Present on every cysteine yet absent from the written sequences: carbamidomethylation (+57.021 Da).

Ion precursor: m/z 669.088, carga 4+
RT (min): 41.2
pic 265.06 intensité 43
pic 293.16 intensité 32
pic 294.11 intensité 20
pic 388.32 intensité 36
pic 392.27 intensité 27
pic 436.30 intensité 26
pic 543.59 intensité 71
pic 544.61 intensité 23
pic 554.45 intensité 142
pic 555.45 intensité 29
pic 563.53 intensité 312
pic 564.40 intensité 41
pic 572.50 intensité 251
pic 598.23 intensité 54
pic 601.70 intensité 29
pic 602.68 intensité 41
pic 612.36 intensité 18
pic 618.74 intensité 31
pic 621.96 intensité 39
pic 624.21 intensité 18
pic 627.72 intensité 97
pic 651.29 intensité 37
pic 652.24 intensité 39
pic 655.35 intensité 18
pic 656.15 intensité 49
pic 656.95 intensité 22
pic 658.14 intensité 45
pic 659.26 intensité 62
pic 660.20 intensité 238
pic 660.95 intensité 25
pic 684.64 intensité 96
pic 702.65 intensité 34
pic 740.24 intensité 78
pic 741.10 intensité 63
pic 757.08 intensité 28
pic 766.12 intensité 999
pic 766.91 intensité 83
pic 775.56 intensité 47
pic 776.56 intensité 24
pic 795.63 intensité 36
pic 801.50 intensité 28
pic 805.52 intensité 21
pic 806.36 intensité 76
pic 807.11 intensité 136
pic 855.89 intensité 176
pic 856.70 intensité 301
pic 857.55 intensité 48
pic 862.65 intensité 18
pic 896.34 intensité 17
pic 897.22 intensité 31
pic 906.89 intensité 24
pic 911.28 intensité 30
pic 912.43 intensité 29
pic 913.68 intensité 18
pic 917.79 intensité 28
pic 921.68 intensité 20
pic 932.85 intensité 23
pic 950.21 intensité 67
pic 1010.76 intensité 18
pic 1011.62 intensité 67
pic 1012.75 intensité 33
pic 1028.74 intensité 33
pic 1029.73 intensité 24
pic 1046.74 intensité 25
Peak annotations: y11++ 572.50, b17-H2O+++ 627.72, b18-H2O+++ or y6-H2O 660.20, b12++ 684.64, b13++ 766.12, y7 775.56, y7 M+1 776.56
Assignment: EATARARDYFEGYPPSSPSFAILK
Match probability: 0.90
Close rivals: nothing close
Molecular formula: C122H181N31O37; Share of listed intensity explained: 37%; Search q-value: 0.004; Organism: Bacillus subtilis; Neutral mass: 2672.323 Da

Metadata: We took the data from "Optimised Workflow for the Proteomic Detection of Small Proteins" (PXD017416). The biological source of the sample is Bacillus subtilis subsp. subtilis str. 168. Recorded for this sample: strain: 168 trp+; material: cells (intracellular proteins); extract: Lys-C digest; method: LTQ Orbitrap Elite, CID. Fragmentation type: CID. Low-resolution MS/MS; allow 0.5 m/z on fragment masses.